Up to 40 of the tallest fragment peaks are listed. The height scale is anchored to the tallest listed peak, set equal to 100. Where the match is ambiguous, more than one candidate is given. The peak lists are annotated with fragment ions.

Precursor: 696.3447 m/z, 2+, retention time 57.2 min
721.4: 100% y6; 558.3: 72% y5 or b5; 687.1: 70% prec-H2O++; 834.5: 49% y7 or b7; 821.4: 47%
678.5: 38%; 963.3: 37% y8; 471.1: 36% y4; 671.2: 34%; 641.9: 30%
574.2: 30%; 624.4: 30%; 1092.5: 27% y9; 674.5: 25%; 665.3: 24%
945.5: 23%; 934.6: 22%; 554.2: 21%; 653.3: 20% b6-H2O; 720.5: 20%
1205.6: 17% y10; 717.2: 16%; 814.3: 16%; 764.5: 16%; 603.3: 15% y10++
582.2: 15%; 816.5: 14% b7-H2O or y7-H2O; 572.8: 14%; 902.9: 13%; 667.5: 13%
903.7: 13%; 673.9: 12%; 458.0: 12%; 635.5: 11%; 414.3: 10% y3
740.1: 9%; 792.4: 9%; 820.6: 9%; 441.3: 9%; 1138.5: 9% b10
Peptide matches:
1. VSLEEIYSGC(cam)TK(+6) | 99%
PTMs: carbamidomethylation on C10 and a heavy SILAC label on K12
Precursor mass error: +0.2 ppm
Bonds covered: 7 of 11
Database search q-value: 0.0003
Residues whose order the peaks leave open: V1-S2, E5-I6, Y7-S8, T11-K12

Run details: The sample derives from Mus musculus. Conditions of this sample: strain: TtT/GF; material: cultured cells; silac mix: vehicle (light) and SB431542 TGFβ receptor I inhibitor (heavy); fraction: fraction 3. Digested with trypsin. Spectra from LTQ Orbitrap. Fragment tolerance: 0.5 m/z.